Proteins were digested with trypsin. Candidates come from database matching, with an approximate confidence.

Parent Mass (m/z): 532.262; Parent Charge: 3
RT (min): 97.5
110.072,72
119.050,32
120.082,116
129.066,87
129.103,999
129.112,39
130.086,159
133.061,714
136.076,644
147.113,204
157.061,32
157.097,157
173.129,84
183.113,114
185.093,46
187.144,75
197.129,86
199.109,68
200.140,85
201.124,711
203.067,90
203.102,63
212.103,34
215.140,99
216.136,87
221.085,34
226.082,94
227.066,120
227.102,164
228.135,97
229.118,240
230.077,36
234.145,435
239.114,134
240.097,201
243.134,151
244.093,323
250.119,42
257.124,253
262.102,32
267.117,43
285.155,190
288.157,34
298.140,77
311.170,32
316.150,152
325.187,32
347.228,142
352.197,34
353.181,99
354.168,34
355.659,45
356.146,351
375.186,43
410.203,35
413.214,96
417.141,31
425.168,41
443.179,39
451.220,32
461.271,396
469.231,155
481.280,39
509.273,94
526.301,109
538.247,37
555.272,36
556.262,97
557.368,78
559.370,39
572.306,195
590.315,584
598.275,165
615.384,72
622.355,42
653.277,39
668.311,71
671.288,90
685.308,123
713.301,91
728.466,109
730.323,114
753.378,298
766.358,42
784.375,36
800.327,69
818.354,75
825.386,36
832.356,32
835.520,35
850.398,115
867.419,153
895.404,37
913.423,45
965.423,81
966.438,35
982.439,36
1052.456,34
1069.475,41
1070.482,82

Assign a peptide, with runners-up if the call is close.
* GVQQLSDNYENLSK: almost certain

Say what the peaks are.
[(129.103, "a2+"), (130.086, "y1-NH3+"), (136.076, "immonium Y"), (147.113, "y1+"), (157.097, "b2+"), (173.129, "internal LS-CO"), (183.113, "internal LS-H2O"), (200.140, "internal VQ-CO"), (201.124, "internal LS"), (203.067, "internal SD"), (216.136, "y2-H2O+"), (226.082, "internal EN-H2O"), (228.135, "internal VQ"), (230.077, "internal DN"), (234.145, "y2+"), (244.093, "internal EN"), (257.124, "internal QQ"), (285.155, "b3+"), (298.140, "internal LSD-H2O"), (316.150, "internal LSD"), (347.228, "y3+"), (413.214, "b4+"), (461.271, "y4+"), (509.273, "b5-NH3+"), (526.301, "b5+"), (572.306, "y5-H2O+"), (590.315, "y5+"), (753.378, "y6+"), (850.398, "y7-NH3+"), (867.419, "y7+"), (965.423, "y8-NH3+"), (982.439, "y8+"), (1052.456, "y9-NH3+"), (1069.475, "y9+")]